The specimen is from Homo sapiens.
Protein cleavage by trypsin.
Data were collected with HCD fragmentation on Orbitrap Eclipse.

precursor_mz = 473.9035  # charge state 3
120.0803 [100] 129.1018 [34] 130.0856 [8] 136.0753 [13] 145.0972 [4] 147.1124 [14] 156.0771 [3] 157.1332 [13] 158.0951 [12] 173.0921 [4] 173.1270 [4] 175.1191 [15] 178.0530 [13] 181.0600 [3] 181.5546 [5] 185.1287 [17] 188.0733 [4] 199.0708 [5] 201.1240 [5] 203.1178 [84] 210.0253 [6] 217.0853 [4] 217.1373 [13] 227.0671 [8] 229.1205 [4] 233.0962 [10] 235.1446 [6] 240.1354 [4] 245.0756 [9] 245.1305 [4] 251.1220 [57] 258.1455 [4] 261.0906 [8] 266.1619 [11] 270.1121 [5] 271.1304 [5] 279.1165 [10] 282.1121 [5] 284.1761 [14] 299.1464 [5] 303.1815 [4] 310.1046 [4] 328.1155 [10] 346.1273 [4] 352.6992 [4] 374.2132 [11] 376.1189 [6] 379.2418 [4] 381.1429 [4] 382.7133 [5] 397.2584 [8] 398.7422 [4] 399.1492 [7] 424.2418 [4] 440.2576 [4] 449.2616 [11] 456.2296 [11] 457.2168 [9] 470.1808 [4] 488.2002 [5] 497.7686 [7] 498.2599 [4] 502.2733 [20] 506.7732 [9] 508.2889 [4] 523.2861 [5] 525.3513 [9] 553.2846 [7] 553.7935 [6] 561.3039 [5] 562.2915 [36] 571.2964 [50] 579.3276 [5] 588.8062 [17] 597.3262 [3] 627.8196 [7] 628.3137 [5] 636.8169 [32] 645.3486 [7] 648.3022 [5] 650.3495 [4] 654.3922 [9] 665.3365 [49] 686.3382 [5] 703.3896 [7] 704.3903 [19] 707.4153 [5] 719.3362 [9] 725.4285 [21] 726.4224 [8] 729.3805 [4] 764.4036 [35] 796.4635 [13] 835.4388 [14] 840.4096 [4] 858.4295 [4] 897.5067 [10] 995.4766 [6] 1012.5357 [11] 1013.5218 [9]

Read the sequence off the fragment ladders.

Precursor neutral mass is 1418.689 Da (m/z 473.9035, charge state 3+).

From a start of water plus a proton (19.018), the y ions read from the C-terminal end:
y1 147.1124: +128.0946 = K
y2 284.1761: +137.0637 = H
y3 397.2584: +113.0823 = L/I
y4 525.3513: +128.0929 = K
y5 654.3922: +129.0409 = E
y6 725.4285: +71.0363 = A
y7 796.4635: +71.0350 = A
y8 897.5067: +101.0432 = T
y9 1012.5357: +115.0290 = D
What remains between the final y ion and the whole peptide (MH+)? 407.16 = an unresolved gap

Putting the steps together: {407.16}DTAAEKLHK. This is not a full sequence. L is written for L/I.

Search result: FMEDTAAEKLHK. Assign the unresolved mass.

FME weighs 407.151, for the gap of 407.16.
Its calculated mass is 1418.686 Da, and the precursor gives 1418.689.

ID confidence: 0.99
Fragment ions:
ion	m/z
immonium F	120.0803
y1-18	129.1018
y1-17	130.0856
y1	147.1124
a2	251.1220
y2-18	266.1619
b2	279.1165
y2	284.1761
int EDT-18	328.1155
int EDT	346.1273
int MED	376.1189
y3	397.2584
y7^2	398.7422
y8-18^2	440.2576
y8^2	449.2616
y9-18^2	497.7686
y9-17^2	498.2599
y9^2	506.7732
int EKLH	508.2889
y4	525.3513
y10-18^2	562.2915
y10^2	571.2964
y11-18^2	627.8196
y11-17^2	628.3137
y11^2	636.8169
y5	654.3922
y6-18	707.4153
y6	725.4285
y7	796.4635
y8	897.5067
y9	1012.5357
Another precursor seems to contribute: LAVYQAGAR [z=2] - y1 175.1191, b2 185.1287, y4 374.2132, y5 502.2733, y6 665.3365, y7 764.4036, y8 835.4388